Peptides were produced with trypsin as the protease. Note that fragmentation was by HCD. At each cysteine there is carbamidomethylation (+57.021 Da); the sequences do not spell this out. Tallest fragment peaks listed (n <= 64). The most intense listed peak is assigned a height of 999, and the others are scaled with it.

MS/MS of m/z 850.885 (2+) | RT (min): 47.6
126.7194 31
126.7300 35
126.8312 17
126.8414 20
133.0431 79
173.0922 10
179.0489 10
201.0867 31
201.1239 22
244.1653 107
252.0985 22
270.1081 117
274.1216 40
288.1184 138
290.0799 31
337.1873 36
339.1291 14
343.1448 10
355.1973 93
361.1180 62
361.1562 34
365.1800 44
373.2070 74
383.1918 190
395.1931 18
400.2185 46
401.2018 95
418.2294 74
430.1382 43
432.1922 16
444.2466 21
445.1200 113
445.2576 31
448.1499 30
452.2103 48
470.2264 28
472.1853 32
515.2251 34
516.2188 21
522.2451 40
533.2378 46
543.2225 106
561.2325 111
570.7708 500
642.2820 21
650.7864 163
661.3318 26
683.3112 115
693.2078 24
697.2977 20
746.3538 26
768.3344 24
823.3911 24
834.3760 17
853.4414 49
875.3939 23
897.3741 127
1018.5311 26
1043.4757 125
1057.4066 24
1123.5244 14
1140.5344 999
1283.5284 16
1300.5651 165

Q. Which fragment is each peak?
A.
244.1653,y2 +PK
373.2070,y3 +E
444.2466,y4 +A
746.3538,y7 +CAA
875.3939,y8 +E
1043.4757,y10 +PA
522.2451,y10++
1140.5344,y11 +P
570.7708,y11++
1300.5651,y12 +C
650.7864,y12++
201.0867,b2 +EA
288.1184,b3 +S
401.2018,b4 +L
561.2325,b5 +C
355.1973,y3-H2O
1283.5284,y12-NH3
270.1081,b3-H2O
383.1918,b4-H2O
543.2225,b5-H2O
173.0922,a2
533.2378,a5
201.1239,internal SL
274.1216,internal LC
290.0799,internal EC
343.1448,internal SLC-H2O
361.1180,internal AEC
361.1562,internal SLC
395.1931,internal PPAE
432.1922,internal ASLC
133.0431,C(cam) immonium

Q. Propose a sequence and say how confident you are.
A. EASLCPPAECAAAEPK
ID confidence: secure

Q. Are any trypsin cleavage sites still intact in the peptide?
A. No missed sites.